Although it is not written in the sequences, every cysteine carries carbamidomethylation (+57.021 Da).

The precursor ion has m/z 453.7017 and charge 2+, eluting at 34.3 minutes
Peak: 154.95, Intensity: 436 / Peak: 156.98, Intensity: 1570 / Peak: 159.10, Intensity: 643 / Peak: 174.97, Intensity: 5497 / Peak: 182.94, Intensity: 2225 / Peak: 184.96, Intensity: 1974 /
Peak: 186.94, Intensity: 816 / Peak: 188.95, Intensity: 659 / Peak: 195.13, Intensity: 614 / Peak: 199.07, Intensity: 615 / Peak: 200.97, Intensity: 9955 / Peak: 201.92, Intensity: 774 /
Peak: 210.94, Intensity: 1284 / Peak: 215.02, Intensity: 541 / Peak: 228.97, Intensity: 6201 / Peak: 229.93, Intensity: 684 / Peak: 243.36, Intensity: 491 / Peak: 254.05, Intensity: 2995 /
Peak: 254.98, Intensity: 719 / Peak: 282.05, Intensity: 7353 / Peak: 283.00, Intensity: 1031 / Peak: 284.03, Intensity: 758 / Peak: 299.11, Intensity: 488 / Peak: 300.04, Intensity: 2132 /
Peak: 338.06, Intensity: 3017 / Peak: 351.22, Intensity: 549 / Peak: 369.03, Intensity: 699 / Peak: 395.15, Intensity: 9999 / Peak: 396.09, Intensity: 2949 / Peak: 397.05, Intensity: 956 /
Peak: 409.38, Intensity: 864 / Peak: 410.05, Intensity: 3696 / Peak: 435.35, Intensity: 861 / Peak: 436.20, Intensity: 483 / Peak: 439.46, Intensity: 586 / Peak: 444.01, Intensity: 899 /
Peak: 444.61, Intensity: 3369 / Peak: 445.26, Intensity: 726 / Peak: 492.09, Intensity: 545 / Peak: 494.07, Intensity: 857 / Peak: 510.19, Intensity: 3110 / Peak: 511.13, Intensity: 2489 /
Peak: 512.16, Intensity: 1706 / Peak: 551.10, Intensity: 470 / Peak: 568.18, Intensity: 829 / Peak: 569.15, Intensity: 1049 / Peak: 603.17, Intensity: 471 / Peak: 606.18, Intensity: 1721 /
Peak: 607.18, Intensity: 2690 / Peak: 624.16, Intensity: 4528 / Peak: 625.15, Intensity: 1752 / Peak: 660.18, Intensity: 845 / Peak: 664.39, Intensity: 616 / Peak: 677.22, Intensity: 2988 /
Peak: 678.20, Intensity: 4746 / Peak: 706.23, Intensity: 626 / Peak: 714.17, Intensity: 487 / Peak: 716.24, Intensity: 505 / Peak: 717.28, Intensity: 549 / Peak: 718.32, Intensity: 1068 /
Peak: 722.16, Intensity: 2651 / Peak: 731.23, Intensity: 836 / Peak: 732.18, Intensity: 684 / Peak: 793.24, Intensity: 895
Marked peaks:
y1: 174.97
y2: 338.06
y3: 395.15
y4: 510.19
y5: 607.18
y6: 678.20
b2: 228.97
b3: 300.04
b6: 569.15
b7: 732.18
y1-H2O: 156.98
y4-H2O: 492.09
y6-H2O: 660.18
b2-H2O: 210.94
b3-H2O: 282.05
b5-H2O: 494.07
b6-H2O: 551.10
b7-H2O: 714.17
a2: 200.97
p-H2O++: 444.61
y3 M+1: 396.09
Top candidate: DLAN[Ammonia-loss]DGYR (65%)

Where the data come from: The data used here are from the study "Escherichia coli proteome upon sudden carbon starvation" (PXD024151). Sample species: Escherichia coli. The study compares the proteome of Escherichia coli in exponential growth in LB with cells that were suddenly shifted to carbon-free M9 salts for 4 hours. Each condition has two biological replicates, analysed label-free. The protease here was trypsin. Instrument and fragmentation method: LTQ Orbitrap Elite, CID. Fragment m/z values are accurate only to about 0.5.